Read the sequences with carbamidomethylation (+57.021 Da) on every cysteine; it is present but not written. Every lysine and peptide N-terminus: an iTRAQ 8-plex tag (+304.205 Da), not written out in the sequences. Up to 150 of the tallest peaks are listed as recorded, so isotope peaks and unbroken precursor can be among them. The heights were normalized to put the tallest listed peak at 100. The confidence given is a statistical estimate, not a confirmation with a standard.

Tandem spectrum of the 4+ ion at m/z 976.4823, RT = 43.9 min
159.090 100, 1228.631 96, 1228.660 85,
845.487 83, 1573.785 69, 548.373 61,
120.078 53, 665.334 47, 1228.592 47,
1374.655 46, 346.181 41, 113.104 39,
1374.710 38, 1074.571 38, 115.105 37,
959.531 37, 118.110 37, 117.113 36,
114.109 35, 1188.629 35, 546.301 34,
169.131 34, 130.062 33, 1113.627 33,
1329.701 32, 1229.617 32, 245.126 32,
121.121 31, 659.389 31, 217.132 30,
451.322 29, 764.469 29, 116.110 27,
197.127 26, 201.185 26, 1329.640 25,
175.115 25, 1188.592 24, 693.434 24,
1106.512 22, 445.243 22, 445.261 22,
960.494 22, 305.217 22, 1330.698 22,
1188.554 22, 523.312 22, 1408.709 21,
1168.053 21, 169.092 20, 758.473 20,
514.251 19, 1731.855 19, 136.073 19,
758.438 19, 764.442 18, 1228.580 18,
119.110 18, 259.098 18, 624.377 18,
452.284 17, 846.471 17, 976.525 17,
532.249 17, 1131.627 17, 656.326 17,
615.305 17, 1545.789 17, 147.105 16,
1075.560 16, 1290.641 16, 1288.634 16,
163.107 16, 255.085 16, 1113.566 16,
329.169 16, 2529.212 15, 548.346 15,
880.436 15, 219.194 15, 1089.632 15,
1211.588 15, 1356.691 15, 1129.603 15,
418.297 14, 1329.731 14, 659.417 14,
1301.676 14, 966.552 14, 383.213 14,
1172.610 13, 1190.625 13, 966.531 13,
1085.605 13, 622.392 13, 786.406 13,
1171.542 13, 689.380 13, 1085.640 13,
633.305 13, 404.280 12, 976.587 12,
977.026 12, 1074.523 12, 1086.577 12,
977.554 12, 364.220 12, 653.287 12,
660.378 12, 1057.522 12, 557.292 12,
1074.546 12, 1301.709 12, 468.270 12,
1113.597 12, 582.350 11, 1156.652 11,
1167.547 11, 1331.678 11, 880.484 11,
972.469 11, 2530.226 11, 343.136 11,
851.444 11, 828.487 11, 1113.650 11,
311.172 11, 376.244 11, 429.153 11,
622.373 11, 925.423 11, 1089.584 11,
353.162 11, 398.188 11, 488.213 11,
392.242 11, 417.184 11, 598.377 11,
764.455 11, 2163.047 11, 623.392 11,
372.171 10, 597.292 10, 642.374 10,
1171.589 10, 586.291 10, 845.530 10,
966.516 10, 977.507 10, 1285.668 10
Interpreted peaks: 159.090 imm W, 845.487 y8, 1374.655 y12, 346.181 y3, 113.104 tag reporter, 115.105 tag reporter, 959.531 y9, 118.110 tag reporter, 117.113 tag reporter, 114.109 tag reporter, 546.301 y5, 121.121 tag reporter, 659.389 y6, 116.110 tag reporter, 1329.640 y24-H2O++, 175.115 y1, 1188.592 y11, 693.434 a3, 445.243 y4, 1408.709 b10-NH3, 136.073 imm Y, 758.438 y7, 119.110 tag reporter, 624.377 b2, 532.249 int TPFW, 656.326 b9-NH3++, 2529.212 b20, 1356.691 y12-H2O, 966.531 b6, 1085.605 a7, 1171.542 y11-NH3, 633.305 int PFWTT, 1057.522 y10-NH3, 557.292 b7++, 1074.546 y10, 468.270 b1, 1113.597 b7, 972.469 b14-NH3++, 2530.226 b20 M+1, 311.172 int NPV, 586.291 y11-NH3++
Leading candidate: YRPSSAFNTPFWTTNSGNPVWNN[+0.9840]NSVLTVGNR
Probability correct: 60%
Could also be: YRPSSAFNTPFWTTNSGNPVWNNN[+0.9840]SVLTVGNR (confidence 20%); YRPSSAFN[+0.9840]TPFWTTNSGNPVWNNNSVLTVGNR (confidence 10%)
The doubt is over which residue is modified.
Protein match: Catalase (Ahy_A08g037744, A0A445BRP0) | Protein positions: 6-37 | Precursor neutral mass: 3901.900 Da

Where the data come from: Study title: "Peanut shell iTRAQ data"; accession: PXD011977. The analysed material came from Arachis hypogaea. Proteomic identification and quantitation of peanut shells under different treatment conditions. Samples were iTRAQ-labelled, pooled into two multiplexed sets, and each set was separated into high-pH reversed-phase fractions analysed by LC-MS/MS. Experimental condition: run type: fraction series; material: shell; extract: high-pH reversed-phase peptide fraction; itraq channels: mixed treatment conditions. Protease: trypsin. The experiment used TripleTOF 5600 as its mass spectrometer.